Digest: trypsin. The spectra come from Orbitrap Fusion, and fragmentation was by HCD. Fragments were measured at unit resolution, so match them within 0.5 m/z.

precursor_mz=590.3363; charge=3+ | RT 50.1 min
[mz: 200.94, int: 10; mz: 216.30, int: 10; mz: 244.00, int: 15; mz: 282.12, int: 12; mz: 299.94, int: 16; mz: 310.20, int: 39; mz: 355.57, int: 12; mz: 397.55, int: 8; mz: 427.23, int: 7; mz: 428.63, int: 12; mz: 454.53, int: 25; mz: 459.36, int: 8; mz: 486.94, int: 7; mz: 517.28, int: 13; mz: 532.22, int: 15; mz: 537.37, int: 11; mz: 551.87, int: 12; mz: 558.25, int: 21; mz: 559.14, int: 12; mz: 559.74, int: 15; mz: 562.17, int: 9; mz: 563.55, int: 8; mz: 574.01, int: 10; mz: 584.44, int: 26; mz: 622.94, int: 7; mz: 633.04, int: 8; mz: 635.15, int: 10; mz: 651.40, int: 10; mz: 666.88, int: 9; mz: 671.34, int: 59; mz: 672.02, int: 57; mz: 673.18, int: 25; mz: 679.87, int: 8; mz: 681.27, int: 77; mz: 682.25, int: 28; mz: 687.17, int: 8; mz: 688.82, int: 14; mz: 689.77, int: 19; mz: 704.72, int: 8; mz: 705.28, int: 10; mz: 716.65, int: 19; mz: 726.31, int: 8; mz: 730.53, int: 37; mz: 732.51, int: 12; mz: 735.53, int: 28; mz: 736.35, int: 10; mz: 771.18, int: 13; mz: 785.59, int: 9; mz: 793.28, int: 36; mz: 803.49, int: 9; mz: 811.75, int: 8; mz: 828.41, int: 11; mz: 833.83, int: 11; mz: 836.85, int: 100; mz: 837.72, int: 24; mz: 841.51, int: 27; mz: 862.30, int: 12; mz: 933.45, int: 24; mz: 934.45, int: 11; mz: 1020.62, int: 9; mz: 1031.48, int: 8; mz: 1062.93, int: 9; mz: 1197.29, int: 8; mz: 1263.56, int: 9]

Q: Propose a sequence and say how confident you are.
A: PSDKPLRLPLQDVYK, secure

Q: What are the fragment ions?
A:
310.20	y2
862.30	y7
622.94	y10++
671.34	y11++
735.53	y12++
793.28	y13++
836.85	y14++
299.94	b3
559.74	b10++
681.27	b12++
730.53	b13++
811.75	b14++
282.12	b3-H2O
454.53	b8++ or b12+++
584.44	precursor-H2O+++

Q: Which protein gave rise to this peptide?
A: Elongation factor 1-alpha 1 (A1, P0DH99), residues 229 to 243 (not unique: other genes encoding it, 3).

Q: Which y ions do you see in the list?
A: y2, y7, y10, y11, y12, y13 and y14.

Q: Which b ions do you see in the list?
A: b3, b10, b12, b13 and b14.